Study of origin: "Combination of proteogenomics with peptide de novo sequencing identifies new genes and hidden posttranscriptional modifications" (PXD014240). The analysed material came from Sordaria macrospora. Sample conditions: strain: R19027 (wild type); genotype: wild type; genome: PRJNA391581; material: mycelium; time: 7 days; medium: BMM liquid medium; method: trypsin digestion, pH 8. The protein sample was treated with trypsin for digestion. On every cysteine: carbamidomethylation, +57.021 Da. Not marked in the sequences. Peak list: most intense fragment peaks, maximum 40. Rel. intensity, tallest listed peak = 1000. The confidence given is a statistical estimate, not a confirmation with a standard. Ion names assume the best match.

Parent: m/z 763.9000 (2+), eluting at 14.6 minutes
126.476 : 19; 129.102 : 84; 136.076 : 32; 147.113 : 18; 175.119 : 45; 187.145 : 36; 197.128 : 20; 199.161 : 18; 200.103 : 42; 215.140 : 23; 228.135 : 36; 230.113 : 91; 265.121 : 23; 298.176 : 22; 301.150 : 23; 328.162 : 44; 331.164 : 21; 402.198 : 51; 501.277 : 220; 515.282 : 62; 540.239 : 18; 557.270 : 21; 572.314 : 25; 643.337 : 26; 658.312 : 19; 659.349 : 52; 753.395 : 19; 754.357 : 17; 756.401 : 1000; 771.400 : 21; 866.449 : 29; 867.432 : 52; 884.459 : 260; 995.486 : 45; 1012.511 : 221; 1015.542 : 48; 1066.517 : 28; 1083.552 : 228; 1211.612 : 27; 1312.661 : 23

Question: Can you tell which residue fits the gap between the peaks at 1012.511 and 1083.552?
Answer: The spacing of 71.041 matches alanine (A), whose residue mass is 71.037.

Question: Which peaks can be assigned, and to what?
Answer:
- 175.12: y1
- 187.15: a2
- 197.13: b2-H2O
- 200.10: internal-QA
- 215.14: b2
- 230.11: internal-TQ
- 298.18: b3-H2O
- 301.15: internal-TQA
- 328.16: internal-QAQ
- 331.16: internal-TTQ
- 402.20: internal-TTQA
- 501.28: y4
- 515.28: b5
- 572.31: y5
- 643.34: b6
- 659.35: y6
- 753.40: b7-H2O
- 756.40: y7
- 771.40: b7
- 866.45: y8-H2O
- 867.43: y8-NH3
- 884.46: y8
- 995.49: y9-NH3
- 1012.51: y9
- 1083.55: y10
- 1211.61: y11
- 1312.66: y12

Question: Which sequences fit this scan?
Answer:
1) ITTQAQQPSAPQTR (firm, 99%)

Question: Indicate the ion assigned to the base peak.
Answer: m/z 756.401 is labelled y7, which refers to the last 7 residues (PSAPQTR), charge 1+.

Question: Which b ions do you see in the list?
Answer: b2, b5, b6 and b7.